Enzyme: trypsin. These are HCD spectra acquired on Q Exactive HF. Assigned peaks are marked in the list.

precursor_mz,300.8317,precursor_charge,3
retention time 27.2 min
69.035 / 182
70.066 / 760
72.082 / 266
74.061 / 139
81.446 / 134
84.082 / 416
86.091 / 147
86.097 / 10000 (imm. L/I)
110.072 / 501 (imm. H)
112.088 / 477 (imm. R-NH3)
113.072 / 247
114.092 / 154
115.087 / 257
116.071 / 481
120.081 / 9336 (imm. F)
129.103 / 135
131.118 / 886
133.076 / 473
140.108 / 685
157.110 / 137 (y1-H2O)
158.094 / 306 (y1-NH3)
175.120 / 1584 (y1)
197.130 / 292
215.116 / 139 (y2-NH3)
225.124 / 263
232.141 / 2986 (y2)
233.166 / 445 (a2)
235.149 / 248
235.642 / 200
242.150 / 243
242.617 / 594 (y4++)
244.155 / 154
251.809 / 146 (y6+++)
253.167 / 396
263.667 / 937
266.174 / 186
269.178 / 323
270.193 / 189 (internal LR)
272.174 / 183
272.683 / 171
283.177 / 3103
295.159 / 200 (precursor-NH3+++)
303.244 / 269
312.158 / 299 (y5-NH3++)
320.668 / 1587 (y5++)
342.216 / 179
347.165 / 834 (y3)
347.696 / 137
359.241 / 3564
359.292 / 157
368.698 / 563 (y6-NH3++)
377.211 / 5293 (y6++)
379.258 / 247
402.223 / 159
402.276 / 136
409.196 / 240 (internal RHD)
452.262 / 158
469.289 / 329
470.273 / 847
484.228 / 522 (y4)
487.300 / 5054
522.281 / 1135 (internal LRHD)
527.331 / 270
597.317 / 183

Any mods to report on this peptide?
No, there is none to report.

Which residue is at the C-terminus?
Arginine (R).

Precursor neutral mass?
(m/z − 1.00728) × 3 = 899.473 Da.

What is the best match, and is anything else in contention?
FLRHDGR
P(correct): 99%